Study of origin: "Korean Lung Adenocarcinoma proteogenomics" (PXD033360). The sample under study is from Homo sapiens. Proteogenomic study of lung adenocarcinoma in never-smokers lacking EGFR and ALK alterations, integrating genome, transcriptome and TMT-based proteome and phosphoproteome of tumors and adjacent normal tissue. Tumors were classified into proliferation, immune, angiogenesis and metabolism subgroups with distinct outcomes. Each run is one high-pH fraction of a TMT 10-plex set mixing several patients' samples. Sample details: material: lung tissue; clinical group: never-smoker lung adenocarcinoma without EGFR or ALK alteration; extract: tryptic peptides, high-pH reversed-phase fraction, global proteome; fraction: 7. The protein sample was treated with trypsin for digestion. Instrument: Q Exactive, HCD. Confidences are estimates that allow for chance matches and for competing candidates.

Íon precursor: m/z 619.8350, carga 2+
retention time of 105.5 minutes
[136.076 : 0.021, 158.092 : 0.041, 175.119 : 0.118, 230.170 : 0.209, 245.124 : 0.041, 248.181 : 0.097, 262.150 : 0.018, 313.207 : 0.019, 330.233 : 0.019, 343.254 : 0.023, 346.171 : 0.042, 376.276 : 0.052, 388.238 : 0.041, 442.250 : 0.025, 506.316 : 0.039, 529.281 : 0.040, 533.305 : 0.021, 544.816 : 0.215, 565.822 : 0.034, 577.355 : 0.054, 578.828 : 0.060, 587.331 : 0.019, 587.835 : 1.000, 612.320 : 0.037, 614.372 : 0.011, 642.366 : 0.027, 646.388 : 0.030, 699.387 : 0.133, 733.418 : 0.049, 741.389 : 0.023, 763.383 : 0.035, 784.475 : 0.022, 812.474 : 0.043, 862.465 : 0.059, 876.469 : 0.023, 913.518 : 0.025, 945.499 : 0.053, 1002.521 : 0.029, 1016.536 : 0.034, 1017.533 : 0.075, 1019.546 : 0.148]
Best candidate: [+229.1629]-M[+15.9949]ESLGITSR
Estimated probability: 99%
Alternative assignments: none close
PTMs: a TMT 6/10/11-plex tag on the N-terminus and oxidation on M1
Precursor error: +1.2 ppm
Intensity explained: 64%
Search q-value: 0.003
Protein's organism: Homo sapiens
Residues whose order the peaks leave open: none
Ions assigned:
  587.835 parent-CH4SO++
  230.170 intact tag
  699.387 b5-CH4SO
  175.119 y1
  862.465 y8
  733.418 y7
  812.474 b6-CH4SO
  346.171 y3-NH3
  158.092 y1-NH3
  245.124 y2-NH3
  529.281 b3-CH4SO
  763.383 b5
  646.388 y6
  642.366 b4-CH4SO
  913.518 b7-CH4SO
  442.250 b2-CH4SO
  876.469 b6
  533.305 y5
  262.150 y2